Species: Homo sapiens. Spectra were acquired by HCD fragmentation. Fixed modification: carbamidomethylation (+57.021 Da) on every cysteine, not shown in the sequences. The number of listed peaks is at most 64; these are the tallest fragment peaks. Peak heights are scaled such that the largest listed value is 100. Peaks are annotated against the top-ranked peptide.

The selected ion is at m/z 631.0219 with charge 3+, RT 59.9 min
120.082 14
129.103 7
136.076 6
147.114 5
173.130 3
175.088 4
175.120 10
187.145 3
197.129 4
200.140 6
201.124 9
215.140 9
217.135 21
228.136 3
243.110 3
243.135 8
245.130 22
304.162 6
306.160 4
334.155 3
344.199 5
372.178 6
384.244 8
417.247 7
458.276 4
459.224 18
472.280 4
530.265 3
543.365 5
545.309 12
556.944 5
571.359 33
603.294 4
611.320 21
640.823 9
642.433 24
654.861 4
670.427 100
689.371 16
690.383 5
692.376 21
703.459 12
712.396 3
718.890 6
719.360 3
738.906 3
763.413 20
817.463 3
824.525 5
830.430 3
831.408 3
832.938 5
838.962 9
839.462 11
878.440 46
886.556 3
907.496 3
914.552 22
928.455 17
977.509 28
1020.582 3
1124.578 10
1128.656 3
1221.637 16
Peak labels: 175.120 is y1 | 304.162 is y2 | 417.247 is y3 | 545.309 is y4 | 692.376 is y5 | 763.413 is y6 | 878.440 is y7 | 977.509 is y8 | 1124.578 is y9 | 1221.637 is y10 | 611.320 is y10(2+) | 458.276 is b4 | 571.359 is b5 | 670.427 is b6 | 384.244 is b7(2+) | 914.552 is b8 | 1128.656 is b10 | 543.365 is a5 | 642.433 is a6 | 886.556 is a8 | 173.130 is int(SL-CO) | 187.145 is int(LT-CO) | 197.129 is int(VP) | 201.124 is int(SL) | 215.140 is int(LT) | 217.135 is int(PF-CO) | 243.135 is int(LE) | 245.130 is int(PF) | 344.199 is int(VPF) | 459.224 is int(PFVD) | 530.265 is int(PFVDA) | 120.082 is imm. F
Candidates, best first:
* RLTSLVPFVDAFQLER (confidence 0.99)
Mods: none | Formula: C87H139N23O24 | Calculated monoisotopic mass: 1890.0363 Da | Share of listed intensity explained: 74% | Backbone bonds with an ion: 12 of 15 | Protein: Eukaryotic translation initiation factor 3 subunit A (EIF3A, Q14152) | Position in protein: 454-469 | Organism: Homo sapiens | Neutral mass: 1890.044 Da